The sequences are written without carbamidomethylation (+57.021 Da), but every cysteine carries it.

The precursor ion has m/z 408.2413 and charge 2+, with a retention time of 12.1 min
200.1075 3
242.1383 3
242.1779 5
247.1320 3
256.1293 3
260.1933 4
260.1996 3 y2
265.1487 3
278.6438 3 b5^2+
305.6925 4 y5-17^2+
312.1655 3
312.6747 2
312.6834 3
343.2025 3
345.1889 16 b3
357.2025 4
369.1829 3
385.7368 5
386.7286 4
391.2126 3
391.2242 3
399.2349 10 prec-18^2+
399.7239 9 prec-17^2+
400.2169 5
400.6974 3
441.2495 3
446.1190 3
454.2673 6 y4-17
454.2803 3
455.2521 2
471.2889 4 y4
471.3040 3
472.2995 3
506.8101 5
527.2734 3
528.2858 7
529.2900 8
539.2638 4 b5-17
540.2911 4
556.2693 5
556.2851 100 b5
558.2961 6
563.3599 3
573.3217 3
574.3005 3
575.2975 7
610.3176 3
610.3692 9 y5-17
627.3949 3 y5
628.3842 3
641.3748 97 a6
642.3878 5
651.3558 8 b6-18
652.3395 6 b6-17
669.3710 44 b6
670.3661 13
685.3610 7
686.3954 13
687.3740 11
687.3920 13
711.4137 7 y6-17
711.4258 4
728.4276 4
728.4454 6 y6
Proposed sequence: STRPNLK
Certainty: 95%
PTMs: none
Chemical formula: C34H62N12O11
Monoisotopic mass: 814.4661 Da
Error: +2.4 ppm
Backbone bonds with an ion: 5 of 6
Precursor neutral mass: 814.468 Da
Residues the ladder does not order: P4-N5

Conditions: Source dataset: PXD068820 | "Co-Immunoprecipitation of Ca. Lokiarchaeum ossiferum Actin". Sample source (organism): Candidatus Lokiarchaeum ossiferum. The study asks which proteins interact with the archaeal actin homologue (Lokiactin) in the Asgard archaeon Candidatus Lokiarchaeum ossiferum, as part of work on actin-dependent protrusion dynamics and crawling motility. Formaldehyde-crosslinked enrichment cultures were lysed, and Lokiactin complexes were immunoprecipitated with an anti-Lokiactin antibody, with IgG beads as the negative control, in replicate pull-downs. Conditions of this sample: material: formaldehyde-crosslinked cell lysate; treatment: IgG beads (control); extract: immunoprecipitation, on-bead digest. The proteins were cleaved with trypsin. The spectra were recorded on timsTOF HT.